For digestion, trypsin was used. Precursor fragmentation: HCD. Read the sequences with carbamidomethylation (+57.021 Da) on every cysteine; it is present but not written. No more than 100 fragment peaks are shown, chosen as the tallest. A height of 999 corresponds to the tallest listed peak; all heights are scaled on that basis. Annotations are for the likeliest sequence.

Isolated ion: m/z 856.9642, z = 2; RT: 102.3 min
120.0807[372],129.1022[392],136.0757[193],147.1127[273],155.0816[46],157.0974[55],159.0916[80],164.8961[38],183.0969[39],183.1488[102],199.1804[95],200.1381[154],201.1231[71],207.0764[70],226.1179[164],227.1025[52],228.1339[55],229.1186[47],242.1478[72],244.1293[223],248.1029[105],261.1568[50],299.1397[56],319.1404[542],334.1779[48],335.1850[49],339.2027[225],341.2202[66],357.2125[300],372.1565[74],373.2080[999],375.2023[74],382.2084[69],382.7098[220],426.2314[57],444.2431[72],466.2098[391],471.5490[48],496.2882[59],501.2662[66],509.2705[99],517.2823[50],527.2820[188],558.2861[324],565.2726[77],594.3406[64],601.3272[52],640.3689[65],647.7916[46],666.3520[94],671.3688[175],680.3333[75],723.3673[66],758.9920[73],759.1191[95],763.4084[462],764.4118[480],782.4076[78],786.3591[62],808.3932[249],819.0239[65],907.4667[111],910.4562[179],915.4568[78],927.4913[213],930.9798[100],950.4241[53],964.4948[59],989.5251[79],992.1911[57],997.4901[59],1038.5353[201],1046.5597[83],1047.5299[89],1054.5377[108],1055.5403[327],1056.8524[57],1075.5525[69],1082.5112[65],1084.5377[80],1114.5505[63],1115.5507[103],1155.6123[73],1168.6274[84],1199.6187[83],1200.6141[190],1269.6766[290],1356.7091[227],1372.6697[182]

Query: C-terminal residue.
Lysine, i.e. K.

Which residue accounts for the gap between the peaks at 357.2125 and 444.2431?
The gap amounts to 87.0306; the matching residue is serine (S) at residue mass 87.0320.

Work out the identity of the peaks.
129.1022 a1
147.1127 y1
157.0974 b1
201.1231 int(SL)
226.1179 b2-H2O
227.1025 int(PE)
242.1478 int(LQ)
244.1293 b2
339.2027 b3-H2O
357.2125 b3
373.2080 y3
426.2314 b4-H2O
444.2431 b4
501.2662 y4
527.2820 b5-H2O
558.2861 y5
640.3689 b6-H2O
671.3688 y6
782.4076 y7-NH3
910.4562 y8-NH3
927.4913 y8
1055.5403 y9
1168.6274 y10
1269.6766 y11
1356.7091 y12

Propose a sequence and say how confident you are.
[Carbamyl]-ISLSTLQQQLGQPEK [99%]

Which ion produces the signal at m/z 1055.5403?
m/z 1055.5403: y9, the last 9 residues (QQQLGQPEK), charge 1+.

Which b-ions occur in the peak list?
b1, b2, b3 and b4.

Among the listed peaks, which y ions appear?
y1, y3, y4, y5, y6, y8, y9, y10, y11 and y12.

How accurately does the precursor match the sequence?
m/z (calc) = 856.9625; error = +2.0 ppm.